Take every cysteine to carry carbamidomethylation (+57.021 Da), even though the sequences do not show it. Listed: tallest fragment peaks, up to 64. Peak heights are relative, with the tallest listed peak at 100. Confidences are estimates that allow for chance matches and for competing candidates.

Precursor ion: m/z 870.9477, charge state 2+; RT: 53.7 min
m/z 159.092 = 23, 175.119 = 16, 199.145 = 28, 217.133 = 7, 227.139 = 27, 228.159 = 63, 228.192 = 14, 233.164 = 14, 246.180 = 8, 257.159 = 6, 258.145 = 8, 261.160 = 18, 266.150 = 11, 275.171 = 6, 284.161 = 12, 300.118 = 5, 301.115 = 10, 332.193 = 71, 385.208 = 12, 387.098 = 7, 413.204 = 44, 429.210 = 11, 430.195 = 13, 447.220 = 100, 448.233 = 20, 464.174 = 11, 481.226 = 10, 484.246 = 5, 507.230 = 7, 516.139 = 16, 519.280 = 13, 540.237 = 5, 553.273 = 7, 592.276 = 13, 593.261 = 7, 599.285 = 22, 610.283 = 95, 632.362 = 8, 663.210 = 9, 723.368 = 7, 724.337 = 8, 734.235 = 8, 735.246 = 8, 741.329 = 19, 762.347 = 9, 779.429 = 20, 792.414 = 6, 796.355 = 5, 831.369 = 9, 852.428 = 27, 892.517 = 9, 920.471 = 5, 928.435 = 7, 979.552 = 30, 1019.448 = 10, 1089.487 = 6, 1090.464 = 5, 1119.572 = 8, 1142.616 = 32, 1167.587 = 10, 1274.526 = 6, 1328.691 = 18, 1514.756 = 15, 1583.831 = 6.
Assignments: 413.204 [b_4], 1142.616 [y_10], 979.552 [y_9], 199.145 [a_2], 227.139 [b_2], 159.092 [Imm-W], 599.285 [b_5], 779.429 [y_7], 1328.691 [y_11], 1514.756 [y_13], 519.280 [y_5], 284.161 [b_3], 385.208 [a_4], 266.150 [b_3-H2O], 831.369 [b_7-H2O], 762.347 [b_6], 892.517 [y_8], 632.362 [y_6], 246.180 [y_2]
Top candidate: [Delta:H(2)C(2)]-ISGEWYSIFLASDVK [fairly confident]
Mods: an acetaldehyde adduct on the N-terminus
Calculated monoisotopic mass: 1739.8770 Da
Precursor mass error: +2.2 ppm
Observed mass: 1739.881 Da

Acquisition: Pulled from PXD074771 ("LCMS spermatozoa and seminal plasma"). Source organism: Equus caballus. Experimental condition: material: seminal plasma. Protease: trypsin. The instrument in this experiment was Q Exactive HF; ions were fragmented by HCD.